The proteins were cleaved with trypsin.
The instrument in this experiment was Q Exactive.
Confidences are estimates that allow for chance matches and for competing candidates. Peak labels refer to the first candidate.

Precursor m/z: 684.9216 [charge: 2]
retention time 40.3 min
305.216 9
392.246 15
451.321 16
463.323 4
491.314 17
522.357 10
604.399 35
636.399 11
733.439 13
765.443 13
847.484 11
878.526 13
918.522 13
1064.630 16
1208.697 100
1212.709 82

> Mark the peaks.
| m/z | ion |
|---|---|
| 305.216 | tag ion |
| 392.246 | b1 |
| 451.321 | y1 |
| 463.323 | a2 |
| 491.314 | b2 |
| 522.357 | y2 |
| 604.399 | b3 |
| 636.399 | y3 |
| 733.439 | b4 |
| 765.443 | y4 |
| 847.484 | b5 |
| 878.526 | y5 |
| 918.522 | b6 |

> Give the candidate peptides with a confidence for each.
(+304.21)-SVIENAK(+304.21), 95%

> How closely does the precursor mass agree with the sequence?
Taking 684.9208 as the calculated m/z, the error equals +1.2 ppm.

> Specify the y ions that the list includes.
y1, y2, y3, y4 and y5.

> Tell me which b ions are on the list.
b1, b2, b3, b4, b5 and b6.